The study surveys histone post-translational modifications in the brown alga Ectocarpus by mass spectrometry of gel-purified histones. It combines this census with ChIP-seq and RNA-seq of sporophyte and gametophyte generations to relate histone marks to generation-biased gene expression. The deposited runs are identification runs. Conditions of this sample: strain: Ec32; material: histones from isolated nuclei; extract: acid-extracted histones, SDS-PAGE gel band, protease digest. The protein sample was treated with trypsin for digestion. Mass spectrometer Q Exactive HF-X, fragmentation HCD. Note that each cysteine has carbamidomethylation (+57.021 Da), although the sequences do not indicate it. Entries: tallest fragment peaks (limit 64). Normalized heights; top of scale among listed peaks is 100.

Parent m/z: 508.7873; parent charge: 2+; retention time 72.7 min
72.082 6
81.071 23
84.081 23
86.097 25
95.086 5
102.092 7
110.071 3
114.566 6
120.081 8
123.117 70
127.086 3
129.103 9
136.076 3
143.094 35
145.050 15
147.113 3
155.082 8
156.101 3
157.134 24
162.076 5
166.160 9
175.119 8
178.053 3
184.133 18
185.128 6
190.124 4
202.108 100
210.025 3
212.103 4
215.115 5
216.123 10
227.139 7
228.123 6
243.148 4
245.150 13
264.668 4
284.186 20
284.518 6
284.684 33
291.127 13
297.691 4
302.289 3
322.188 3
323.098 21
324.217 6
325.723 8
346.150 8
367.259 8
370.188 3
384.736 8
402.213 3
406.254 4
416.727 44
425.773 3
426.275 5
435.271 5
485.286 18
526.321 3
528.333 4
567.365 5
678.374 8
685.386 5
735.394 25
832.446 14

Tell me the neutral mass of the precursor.
M = (m/z − 1.00728) × 2 = 1015.560 Da.

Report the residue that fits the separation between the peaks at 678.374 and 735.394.
The two peaks differ by 57.020; this matches glycine (G), residue mass 57.021.

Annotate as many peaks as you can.
ion	m/z
y1	175.119
y2	322.188
y3	435.271
y5	678.374
y6	735.394
y7	832.446
y7++	416.727
b2	185.128
a2	157.134
PGG internal	212.103
L/I immonium	86.097
F immonium	120.081

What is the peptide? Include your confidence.
ALPGGWIFR (prob. 0.99)

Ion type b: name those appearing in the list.
b2.

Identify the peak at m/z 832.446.
m/z 832.446 is y7: the last 7 residues (PGGWIFR), charge 1+.